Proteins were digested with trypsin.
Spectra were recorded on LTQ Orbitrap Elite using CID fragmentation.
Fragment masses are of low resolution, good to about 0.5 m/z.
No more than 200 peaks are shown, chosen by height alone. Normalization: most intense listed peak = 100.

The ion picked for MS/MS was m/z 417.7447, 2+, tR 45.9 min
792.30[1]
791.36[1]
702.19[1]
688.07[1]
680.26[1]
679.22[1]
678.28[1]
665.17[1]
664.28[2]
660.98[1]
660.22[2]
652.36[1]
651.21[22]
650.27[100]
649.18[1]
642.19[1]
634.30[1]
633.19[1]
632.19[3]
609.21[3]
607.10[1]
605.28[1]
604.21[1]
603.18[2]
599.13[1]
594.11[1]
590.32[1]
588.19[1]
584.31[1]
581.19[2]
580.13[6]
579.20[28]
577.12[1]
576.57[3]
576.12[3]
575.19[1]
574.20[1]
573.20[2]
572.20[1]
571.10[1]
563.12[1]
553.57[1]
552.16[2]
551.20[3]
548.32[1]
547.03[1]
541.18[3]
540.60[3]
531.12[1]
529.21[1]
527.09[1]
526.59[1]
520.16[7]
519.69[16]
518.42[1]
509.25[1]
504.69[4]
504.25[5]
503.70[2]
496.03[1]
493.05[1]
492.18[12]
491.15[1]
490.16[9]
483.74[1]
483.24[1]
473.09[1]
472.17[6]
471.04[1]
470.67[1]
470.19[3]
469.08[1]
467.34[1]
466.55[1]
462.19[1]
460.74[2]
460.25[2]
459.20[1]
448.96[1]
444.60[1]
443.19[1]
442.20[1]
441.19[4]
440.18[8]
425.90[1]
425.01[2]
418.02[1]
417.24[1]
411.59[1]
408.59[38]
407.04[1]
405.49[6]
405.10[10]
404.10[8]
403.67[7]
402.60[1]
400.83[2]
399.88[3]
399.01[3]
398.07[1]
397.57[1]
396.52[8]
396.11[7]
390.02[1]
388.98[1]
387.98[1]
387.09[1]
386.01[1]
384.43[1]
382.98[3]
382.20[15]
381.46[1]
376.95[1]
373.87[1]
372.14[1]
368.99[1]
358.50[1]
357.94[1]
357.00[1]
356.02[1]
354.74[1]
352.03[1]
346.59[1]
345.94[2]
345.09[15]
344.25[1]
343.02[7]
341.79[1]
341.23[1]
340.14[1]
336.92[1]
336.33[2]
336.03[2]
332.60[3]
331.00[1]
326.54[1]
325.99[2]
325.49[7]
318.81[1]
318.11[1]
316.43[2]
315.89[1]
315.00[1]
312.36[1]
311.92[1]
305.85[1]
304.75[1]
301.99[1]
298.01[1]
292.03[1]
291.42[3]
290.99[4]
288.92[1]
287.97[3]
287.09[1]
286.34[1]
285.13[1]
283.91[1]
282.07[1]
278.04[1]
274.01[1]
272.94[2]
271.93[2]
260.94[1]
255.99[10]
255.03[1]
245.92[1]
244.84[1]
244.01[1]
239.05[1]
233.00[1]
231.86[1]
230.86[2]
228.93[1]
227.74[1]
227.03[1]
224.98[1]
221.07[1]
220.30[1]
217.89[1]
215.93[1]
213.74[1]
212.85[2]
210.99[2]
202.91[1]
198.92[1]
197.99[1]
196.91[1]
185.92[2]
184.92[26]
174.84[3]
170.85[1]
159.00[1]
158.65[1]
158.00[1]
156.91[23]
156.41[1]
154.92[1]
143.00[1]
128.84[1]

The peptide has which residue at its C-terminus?
R (arginine).

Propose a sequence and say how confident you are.
ALASFGIR (99%)

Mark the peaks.
y6 at 650.27; p-H2O 2+ at 408.59; y5 at 579.20; b2 at 184.92; y1-H2O or a2 at 156.91; y6 isotope at 651.21; y7 2+ at 382.20; y3 at 345.09; y4 at 492.18; b3 at 255.99; b5 at 490.16; b4 at 343.02; b5-H2O at 472.17; y5 isotope at 580.13; b7 at 660.22; y4 isotope at 493.05; b5 isotope at 491.15; b5-H2O isotope at 473.09

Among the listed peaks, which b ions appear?
b2, b3, b4, b5 and b7.